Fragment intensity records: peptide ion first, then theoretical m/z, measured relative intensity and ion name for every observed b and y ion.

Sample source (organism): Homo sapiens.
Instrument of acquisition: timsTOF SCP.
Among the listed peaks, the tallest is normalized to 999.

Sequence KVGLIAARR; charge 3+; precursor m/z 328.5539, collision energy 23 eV
293.693 719 y5 2+
350.235 326 y6 2+
378.746 699 y7 2+
402.257 777 y3
428.280 999 y8 2+
473.294 104 y4
586.378 595 y5
699.462 259 y6
756.484 47 y7

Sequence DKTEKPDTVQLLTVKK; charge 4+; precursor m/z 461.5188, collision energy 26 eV
275.208 269 y2
301.661 374 b5 2+
345.177 182 b3
350.187 250 b6 2+
374.276 303 y3
407.701 346 b7 2+
474.219 244 b4
475.324 999 y4
507.759 387 b9 2+
571.788 619 b10 2+
572.850 247 y10 2+
588.408 306 y5
602.314 297 b5
621.377 331 y11 2+
701.492 229 y6
814.394 272 b7
829.551 142 y7
915.442 90 b8
1014.510 309 b9
1142.569 182 b10

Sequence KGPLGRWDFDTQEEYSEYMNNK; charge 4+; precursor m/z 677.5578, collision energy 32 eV
375.199 428 y3
443.192 321 y7 2+
453.282 392 b5
506.239 999 y4
524.724 785 y8 2+
586.796 899 b10 2+
637.320 478 b11 2+
669.302 535 y5
701.349 421 b12 2+
765.870 606 b13 2+
798.345 778 y6
830.392 342 b14 2+
885.377 478 y7
911.923 885 b15 2+
955.439 457 b16 2+
1019.961 157 b17 2+
1048.440 714 y8
1101.492 435 b18 2+

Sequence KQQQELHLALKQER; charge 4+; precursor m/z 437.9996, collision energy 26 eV
280.661 520 y4 2+
304.162 53 y2
372.722 830 y6 2+
385.219 771 b3
429.264 538 y7 2+
432.220 461 y3
497.793 532 y8 2+
503.277 999 b8 2+
513.278 479 b4
538.796 602 b9 2+
554.335 275 y9 2+
560.315 608 y4
595.338 64 b10 2+
642.321 321 b5
673.399 497 y5
744.436 421 y6
755.405 386 b6
857.520 146 y7
892.464 251 b7

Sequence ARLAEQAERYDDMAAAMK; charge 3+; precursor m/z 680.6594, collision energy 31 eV
278.153 403 y2
341.230 403 b3
349.190 314 y3
420.228 266 y4
513.278 516 b9 2+
541.309 500 b5
586.265 475 y10 2+
622.305 362 y6
652.323 475 b11 2+
669.368 133 b6
709.837 370 b12 2+
737.332 370 y7
740.405 258 b7
775.357 479 b13 2+
810.875 370 b14 2+
846.394 479 b15 2+
850.374 411 y15 2+
852.359 278 y8
869.448 362 b8
881.912 999 b16 2+
947.433 447 b17 2+

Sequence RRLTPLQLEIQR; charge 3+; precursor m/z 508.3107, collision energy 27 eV
369.243 836 b6 2+
416.262 560 y3
433.272 973 b7 2+
489.814 827 b8 2+
554.335 999 b9 2+
658.388 525 y5
786.447 801 y6
1097.631 353 y9